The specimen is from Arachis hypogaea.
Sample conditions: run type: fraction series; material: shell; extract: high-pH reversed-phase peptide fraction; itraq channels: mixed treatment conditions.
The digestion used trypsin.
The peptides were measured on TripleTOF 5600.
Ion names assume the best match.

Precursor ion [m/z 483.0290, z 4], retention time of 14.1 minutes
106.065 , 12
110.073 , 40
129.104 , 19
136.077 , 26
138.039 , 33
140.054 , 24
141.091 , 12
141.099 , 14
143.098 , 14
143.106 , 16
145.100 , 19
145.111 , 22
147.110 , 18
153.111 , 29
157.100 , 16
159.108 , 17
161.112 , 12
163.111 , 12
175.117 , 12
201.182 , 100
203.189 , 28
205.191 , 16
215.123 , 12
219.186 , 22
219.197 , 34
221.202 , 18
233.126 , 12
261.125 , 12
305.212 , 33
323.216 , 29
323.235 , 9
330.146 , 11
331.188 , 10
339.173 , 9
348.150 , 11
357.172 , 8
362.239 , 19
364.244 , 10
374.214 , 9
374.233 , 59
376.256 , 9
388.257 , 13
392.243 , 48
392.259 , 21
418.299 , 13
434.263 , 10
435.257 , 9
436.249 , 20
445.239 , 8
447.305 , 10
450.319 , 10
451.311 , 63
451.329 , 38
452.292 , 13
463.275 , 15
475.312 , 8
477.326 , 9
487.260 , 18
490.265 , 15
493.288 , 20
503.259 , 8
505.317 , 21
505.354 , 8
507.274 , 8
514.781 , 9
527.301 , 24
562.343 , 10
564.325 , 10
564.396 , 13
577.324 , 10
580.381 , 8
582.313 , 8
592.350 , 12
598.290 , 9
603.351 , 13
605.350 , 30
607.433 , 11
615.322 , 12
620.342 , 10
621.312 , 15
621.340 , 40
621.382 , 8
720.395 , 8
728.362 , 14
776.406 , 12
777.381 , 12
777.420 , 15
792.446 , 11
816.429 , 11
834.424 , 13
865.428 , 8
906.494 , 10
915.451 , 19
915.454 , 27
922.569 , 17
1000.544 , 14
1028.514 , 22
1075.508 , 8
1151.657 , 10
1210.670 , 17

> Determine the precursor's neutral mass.
1928.087 Da, i.e. (m/z − 1.00728) × 4.

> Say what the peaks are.
mz,ion
451.311,y1 +K(+304.21)
922.569,y5
527.301,y6²⁺ +M
605.350,y8²⁺ +GV
392.243,b1 +(+304.21)-S
463.275,b2 +A
564.325,b3 +T
621.340,b4 +G
777.420,b6 +VG
792.446,y4-NH3
603.351,b4-H2O
364.244,a1
305.212,whole tag

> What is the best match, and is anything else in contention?
(+304.21)-SATGVGVMLSDRK(+304.21) (prob. 0.99)

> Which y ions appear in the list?
y1, y5, y6 and y8.

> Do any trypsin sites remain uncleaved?
The missed-cleavage count is 1, with no cut after R12.

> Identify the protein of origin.
S-(hydroxymethyl)glutathione dehydrogenase (Ahy_A06g027814, A0A445CPZ0), residues 118 to 130; the same sequence is also encoded elsewhere (other genes: 3).